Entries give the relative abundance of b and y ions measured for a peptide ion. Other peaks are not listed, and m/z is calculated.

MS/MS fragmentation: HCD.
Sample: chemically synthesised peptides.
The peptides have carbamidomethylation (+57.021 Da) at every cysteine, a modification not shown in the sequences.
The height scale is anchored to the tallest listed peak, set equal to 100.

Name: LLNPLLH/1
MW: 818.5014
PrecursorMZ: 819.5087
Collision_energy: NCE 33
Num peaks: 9
156.077 54 y1+
227.175 17 b2+
269.161 50 y2+
341.218 39 b3+
438.271 55 b4+
479.298 100 y4+
551.355 32 b5+
593.341 22 y5+
664.439 21 b6+

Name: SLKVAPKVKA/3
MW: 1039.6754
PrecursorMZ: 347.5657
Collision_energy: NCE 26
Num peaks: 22
201.123 19 b2+
218.150 20 y2+
250.166 2 b5++
271.687 40 y5++
298.692 2 b6++
307.205 7 y6++
317.218 18 y3+
329.218 5 b3+
356.739 10 y7++
412.274 30 b8++
420.787 100 y8++
428.287 26 b4+
445.313 14 y4+
476.321 5 b9++
477.329 12 y9++
499.324 29 b5+
542.366 49 y5+
596.377 6 b6+
613.403 34 y6+
712.472 24 y7+
724.472 2 b7+
823.540 3 b8+

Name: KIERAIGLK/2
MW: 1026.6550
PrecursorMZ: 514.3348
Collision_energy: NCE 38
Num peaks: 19
147.113 92 y1+
242.186 8 b2+
260.197 16 y2+
317.218 28 y3+
356.229 2 b6++
384.740 11 b7++
393.745 3 y7++
430.302 8 y4+
441.282 8 b8++
450.287 6 y8++
501.340 6 y5+
527.330 12 b4+
598.367 17 b5+
657.441 17 y6+
711.451 16 b6+
768.473 100 b7+
786.483 73 y7+
881.557 47 b8+
899.567 100 y8+

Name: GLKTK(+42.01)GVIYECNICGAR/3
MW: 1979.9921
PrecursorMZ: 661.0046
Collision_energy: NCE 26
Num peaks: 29
171.113 4 b2+
175.119 10 y1+
246.156 2 y2+
303.178 30 y3+
363.729 11 b7++
400.255 3 b4+
420.271 15 b8++
425.687 27 y7++
463.208 86 y4+
490.208 7 y8++
501.803 3 b9++
566.324 4 b10++
570.361 14 b5+
571.740 30 y9++
576.292 37 y5+
627.382 9 b6+
628.282 10 y10++
646.339 3 b11++
690.335 55 y6+
703.361 6 b12++
726.451 89 b7+
759.903 14 b13++
839.535 83 b8+
850.366 100 y7+
979.408 74 y8+
1002.598 21 b9+
1131.641 16 b10+
1142.472 75 y9+
1255.556 10 y10+

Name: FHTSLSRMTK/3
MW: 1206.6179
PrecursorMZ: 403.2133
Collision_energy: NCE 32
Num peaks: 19
147.113 29 y1+
248.160 10 y2+
285.135 100 b2+
311.671 2 y5++
368.213 9 y6++
379.201 4 y3+
386.182 4 b3+
411.729 26 y7++
415.219 5 b7++
462.253 35 y8++
473.214 2 b4+
480.740 2 b8++
530.782 11 y9++
531.263 9 b9++
535.302 4 y4+
622.334 42 y5+
735.418 33 y6+
822.450 30 y7+
923.498 11 y8+

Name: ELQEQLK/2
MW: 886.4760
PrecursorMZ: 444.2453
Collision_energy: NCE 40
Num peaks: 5
147.113 100 y1+
260.197 80 y2+
388.255 22 y3+
517.298 45 y4+
645.357 29 y5+

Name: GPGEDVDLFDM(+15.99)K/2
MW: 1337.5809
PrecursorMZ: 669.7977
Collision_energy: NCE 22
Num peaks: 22
147.113 13 y1+
155.081 42 b2+
212.103 25 b3+
294.148 100 y2+
341.146 80 b4+
409.175 57 y3+
456.173 49 b5+
555.241 41 b6+
556.244 58 y4+
564.250 1 y9++
592.761 9 y10++
641.287 55 y11++
669.328 71 y5+
783.352 22 b8+
784.355 80 y6+
883.423 42 y7+
930.420 14 b9+
998.450 65 y8+
1045.447 39 b10+
1127.493 10 y9+
1184.514 38 y10+
1192.483 4 b11+

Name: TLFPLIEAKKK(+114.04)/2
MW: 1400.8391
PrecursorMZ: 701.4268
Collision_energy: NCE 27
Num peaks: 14
215.139 45 b2+
261.156 3 y1+
362.207 14 b3+
459.260 2 b4+
472.300 3 y7++
520.827 100 y8++
588.383 6 y4+
594.361 80 y9++
685.428 3 b6+
717.425 12 y5+
830.509 11 y6+
943.594 8 y7+
1040.646 85 y8+
1187.715 17 y9+

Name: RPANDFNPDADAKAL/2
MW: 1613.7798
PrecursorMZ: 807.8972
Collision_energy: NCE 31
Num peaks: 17
254.161 13 b2+
331.234 37 y3+
402.271 22 y4+
439.241 10 b4+
514.233 7 b9++
549.752 7 b10++
554.268 36 b5+
607.265 14 b11++
701.337 15 b6+
706.831 7 b13++
742.350 90 b14++
800.415 22 y8+
815.379 100 b7+
1027.459 39 b9+
1098.496 19 b10+
1213.523 86 b11+
1284.560 80 b12+

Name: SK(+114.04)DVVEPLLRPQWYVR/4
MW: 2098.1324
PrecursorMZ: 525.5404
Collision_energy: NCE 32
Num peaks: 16
175.119 4 y1+
330.177 2 b2+
437.251 1 y3+
443.259 14 y10+++
445.204 5 b3+
502.775 4 y7++
544.273 14 b4+
559.317 19 y8++
615.859 18 y9++
623.330 1 y4+
643.341 14 b5+
664.385 100 y10++
728.907 12 y11++
772.384 3 b6+
778.441 2 y12++
848.441 5 y6+

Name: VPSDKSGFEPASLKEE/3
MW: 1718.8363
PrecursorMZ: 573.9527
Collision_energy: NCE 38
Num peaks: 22
148.060 44 y1+
197.128 31 b2+
203.103 9 y3++
277.103 10 y2+
284.160 3 b3+
387.206 85 y7++
399.187 8 b4+
405.198 100 y3+
518.282 18 y4+
527.282 4 b5+
605.314 52 y5+
658.330 4 b13++
661.335 11 y12++
676.351 33 y6+
718.849 6 y13++
762.365 16 y14++
773.404 96 y7+
810.891 6 y15++
902.447 9 y8+
947.447 8 b9+
1106.536 6 y10+
1193.568 16 y11+

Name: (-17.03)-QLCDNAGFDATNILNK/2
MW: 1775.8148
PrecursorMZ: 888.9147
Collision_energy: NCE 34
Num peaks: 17
147.113 20 y1+
225.123 9 b2+
261.156 40 y2+
374.240 32 y3+
385.154 35 b3+
487.324 9 y4+
500.181 9 b4+
601.367 10 y5+
614.224 14 b5+
685.261 53 b6+
702.414 9 y6+
742.282 5 b7+
773.452 9 y7+
888.479 100 y8+
1035.547 7 y9+
1092.568 26 y10+
1163.605 8 y11+